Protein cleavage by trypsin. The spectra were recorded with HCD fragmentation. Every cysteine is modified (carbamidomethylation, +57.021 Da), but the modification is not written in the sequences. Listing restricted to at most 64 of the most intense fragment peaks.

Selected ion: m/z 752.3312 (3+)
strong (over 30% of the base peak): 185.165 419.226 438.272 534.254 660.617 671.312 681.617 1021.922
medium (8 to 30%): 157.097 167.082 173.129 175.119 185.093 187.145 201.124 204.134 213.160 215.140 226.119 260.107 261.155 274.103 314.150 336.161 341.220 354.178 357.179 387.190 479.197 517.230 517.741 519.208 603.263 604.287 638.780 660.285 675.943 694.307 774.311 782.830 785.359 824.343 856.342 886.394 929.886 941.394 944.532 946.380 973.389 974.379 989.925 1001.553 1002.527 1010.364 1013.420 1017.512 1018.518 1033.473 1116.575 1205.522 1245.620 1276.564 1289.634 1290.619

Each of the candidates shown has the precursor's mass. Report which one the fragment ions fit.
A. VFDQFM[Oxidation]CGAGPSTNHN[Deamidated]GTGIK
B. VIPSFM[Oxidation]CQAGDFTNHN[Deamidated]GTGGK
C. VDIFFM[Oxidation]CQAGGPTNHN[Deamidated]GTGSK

VIPSFM[Oxidation]CQAGDFTNHN[Deamidated]GTGGK (B). Matching b and y ions: 0 for A, 20 for B and 0 for C.

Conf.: firm, 98%
Interpreted peaks:
157.097	internal-PS-CO
167.082	internal-PS-H2O
185.093	internal-PS
185.165	a2
204.134	y2
213.160	b2
261.155	y3
274.103	internal-N[Deamidated]GT
336.161	y7^2+
419.226	y5
479.197	internal-PSFM[Oxidation]
517.230	y10^2+
534.254	y6
603.263	y12^2+
638.780	y13^2+
671.312	y7
681.617	y19^3+
694.307	y14-NH3^2+
774.311	y15-NH3^2+
782.830	y15^2+
785.359	y8
824.343	y16-CH4SO^2+
856.342	y16^2+
886.394	y9
929.886	y17^2+
941.394	y18-CH4SO^2+
973.389	y18^2+
989.925	y19-CH4SO^2+
1013.420	y19-NH3^2+
1021.922	y19^2+
1033.473	y10
1205.522	y12
1276.564	y13